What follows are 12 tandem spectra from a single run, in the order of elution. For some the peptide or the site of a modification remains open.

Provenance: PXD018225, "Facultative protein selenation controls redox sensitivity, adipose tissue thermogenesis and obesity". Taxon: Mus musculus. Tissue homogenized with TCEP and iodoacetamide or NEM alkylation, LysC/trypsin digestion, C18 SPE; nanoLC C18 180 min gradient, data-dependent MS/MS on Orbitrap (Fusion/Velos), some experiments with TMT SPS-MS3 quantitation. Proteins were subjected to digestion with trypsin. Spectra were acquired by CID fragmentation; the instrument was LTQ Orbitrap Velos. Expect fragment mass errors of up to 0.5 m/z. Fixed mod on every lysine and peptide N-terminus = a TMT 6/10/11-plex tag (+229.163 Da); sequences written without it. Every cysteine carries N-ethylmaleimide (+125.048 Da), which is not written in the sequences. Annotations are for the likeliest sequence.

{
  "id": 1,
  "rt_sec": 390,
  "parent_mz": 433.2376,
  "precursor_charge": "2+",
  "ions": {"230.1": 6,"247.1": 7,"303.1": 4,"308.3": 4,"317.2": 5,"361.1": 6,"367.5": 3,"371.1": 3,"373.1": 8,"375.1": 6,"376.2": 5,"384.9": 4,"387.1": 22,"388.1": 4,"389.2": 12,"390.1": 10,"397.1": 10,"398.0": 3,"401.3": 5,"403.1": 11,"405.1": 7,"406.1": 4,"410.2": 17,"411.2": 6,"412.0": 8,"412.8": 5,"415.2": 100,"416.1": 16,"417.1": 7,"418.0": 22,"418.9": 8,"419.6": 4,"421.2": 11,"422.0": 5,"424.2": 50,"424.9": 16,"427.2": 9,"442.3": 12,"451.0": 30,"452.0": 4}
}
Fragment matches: -
Sequence: no confident match

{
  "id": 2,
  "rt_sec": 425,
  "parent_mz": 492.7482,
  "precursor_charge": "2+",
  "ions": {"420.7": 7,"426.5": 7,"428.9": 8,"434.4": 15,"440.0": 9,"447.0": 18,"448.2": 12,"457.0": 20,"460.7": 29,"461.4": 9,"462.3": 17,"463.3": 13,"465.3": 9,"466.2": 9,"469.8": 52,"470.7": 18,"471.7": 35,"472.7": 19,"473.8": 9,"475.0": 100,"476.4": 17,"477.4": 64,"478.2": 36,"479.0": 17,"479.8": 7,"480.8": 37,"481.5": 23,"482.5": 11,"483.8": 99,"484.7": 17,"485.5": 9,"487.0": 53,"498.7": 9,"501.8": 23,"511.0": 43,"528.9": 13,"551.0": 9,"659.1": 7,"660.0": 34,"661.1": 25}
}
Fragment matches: -
Sequence: unidentified

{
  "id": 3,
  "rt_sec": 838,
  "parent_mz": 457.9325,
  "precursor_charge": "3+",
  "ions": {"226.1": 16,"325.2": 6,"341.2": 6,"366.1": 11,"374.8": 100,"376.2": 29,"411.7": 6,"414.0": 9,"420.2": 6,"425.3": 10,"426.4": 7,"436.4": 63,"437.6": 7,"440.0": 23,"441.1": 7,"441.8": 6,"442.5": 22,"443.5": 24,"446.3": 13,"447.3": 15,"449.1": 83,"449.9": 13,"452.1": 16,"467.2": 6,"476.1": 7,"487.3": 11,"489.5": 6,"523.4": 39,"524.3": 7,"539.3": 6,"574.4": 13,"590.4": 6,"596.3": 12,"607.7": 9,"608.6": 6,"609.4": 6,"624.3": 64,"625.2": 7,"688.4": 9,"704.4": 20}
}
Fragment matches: {"y4^2": 374.8, "y1": 376.2, "b6^2": 425.3, "y5^2": 443.5, "precursor-H2O^3": 452.1, "b3": 487.3, "y2": 523.4, "y2 iso1": 524.3, "b4": 624.3, "b4 iso1": 625.2}
Sequence: DAAHPQFK
Probability correct: 0.35

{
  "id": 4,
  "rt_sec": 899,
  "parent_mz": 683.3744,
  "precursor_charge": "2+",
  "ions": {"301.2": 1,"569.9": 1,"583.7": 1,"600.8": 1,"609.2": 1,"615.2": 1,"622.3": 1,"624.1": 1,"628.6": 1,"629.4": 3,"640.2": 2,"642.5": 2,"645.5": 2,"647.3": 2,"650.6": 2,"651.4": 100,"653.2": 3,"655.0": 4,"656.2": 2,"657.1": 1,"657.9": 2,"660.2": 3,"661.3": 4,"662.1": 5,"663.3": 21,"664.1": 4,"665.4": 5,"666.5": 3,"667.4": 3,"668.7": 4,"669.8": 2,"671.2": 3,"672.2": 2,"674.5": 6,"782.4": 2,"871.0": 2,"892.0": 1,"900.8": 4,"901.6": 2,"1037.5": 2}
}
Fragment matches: {"precursor-H2O^2": 674.5}
Sequence: VATM(ox)LATGSNR
Probability correct: 0.50

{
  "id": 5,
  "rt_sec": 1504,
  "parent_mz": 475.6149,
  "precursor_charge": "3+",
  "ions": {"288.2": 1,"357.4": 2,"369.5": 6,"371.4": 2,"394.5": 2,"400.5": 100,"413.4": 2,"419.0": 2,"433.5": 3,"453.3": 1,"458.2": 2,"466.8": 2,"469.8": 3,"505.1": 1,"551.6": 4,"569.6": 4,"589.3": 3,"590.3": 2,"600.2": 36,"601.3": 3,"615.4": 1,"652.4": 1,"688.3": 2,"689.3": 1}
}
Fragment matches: -
Sequence: unassigned

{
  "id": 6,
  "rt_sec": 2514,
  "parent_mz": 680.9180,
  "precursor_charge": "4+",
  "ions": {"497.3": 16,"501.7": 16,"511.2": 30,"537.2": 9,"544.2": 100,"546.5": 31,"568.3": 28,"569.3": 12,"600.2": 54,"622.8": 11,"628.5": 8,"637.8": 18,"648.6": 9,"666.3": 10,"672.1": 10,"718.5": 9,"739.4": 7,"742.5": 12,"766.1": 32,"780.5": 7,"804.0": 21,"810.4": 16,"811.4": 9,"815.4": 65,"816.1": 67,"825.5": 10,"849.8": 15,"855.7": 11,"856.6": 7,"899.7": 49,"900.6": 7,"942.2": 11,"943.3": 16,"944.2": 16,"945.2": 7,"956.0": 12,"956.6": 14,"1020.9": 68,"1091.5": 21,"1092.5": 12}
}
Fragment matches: -
Sequence: no reliable match

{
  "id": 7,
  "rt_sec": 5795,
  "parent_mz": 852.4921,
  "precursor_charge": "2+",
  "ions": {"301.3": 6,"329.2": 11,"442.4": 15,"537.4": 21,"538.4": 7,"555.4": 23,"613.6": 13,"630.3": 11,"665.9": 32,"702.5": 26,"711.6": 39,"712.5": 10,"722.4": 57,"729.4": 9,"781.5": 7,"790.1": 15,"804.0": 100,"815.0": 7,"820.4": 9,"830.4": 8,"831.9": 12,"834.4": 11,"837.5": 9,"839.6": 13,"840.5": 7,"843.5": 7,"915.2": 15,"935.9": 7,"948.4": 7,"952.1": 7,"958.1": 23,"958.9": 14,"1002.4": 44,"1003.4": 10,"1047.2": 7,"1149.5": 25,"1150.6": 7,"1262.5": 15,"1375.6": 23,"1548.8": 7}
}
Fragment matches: {"a1": 301.3, "b1": 329.2, "b2": 442.4, "b3-H2O": 537.4, "b3-H2O iso1": 538.4, "b3": 555.4, "b4": 702.5, "b5-H2O": 781.5, "precursor-H2O^2": 843.5, "y8": 1002.4, "y8 iso1": 1003.4, "y9": 1149.5, "y9 iso1": 1150.6, "y10": 1262.5, "y11": 1375.6}
Sequence: VLLFPWTEQSVR
Probability correct: 0.75

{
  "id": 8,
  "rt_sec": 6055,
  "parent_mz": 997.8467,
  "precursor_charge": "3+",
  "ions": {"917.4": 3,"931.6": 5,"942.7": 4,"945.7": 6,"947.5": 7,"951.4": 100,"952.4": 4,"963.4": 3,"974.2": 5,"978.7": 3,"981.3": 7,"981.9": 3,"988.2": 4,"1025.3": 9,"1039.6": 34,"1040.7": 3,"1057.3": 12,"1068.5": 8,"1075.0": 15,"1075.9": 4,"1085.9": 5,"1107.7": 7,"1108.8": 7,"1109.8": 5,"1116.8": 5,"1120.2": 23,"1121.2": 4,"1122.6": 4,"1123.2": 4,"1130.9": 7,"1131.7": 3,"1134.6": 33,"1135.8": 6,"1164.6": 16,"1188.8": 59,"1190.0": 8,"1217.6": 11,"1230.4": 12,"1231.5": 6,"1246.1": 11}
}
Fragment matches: -
Sequence: unknown

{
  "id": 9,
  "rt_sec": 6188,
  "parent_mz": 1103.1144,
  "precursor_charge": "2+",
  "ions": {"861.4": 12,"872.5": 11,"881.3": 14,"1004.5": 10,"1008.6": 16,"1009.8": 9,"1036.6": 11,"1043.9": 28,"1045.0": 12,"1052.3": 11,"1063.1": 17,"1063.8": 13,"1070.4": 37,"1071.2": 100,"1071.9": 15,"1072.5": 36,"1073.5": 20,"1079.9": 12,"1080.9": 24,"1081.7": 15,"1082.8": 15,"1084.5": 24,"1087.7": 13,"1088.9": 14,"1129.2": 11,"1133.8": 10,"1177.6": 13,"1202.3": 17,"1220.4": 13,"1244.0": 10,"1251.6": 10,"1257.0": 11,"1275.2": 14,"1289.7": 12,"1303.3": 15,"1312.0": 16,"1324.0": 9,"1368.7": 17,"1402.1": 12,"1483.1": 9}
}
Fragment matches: -
Sequence: not identified

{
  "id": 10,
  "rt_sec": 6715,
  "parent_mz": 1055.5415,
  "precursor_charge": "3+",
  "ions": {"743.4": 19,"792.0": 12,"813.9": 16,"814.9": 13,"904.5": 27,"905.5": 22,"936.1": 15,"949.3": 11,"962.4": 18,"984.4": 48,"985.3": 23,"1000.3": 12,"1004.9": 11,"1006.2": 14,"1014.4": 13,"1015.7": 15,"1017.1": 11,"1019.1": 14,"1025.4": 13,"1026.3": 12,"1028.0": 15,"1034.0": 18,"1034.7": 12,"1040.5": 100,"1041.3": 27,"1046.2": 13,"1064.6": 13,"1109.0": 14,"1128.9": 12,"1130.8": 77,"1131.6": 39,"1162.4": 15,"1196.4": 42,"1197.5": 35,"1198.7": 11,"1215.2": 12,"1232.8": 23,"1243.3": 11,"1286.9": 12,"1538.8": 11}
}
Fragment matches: -
Sequence: unknown

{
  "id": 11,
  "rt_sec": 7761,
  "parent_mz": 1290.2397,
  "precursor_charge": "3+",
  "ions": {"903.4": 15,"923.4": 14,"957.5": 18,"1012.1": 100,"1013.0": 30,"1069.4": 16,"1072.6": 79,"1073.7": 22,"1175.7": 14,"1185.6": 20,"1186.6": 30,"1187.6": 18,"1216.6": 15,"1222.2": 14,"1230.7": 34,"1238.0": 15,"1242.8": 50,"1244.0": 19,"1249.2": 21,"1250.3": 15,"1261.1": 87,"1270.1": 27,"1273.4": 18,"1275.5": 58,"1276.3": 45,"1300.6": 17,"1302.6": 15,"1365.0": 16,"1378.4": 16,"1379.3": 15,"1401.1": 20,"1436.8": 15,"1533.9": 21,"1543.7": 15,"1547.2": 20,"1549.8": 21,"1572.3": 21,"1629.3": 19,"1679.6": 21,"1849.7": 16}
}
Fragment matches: -
Sequence: unidentified

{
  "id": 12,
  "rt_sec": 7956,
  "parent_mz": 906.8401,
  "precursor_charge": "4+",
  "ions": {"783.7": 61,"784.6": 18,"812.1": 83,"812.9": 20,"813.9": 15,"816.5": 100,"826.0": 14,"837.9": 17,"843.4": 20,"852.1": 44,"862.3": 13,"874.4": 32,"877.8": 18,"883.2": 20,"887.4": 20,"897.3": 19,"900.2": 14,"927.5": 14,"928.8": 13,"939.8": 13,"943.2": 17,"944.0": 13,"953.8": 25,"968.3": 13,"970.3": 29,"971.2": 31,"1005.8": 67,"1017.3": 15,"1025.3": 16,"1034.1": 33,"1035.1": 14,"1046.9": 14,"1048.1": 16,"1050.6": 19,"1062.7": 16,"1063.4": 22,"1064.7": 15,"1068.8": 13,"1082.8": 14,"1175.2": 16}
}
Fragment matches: -
Sequence: no peptide assigned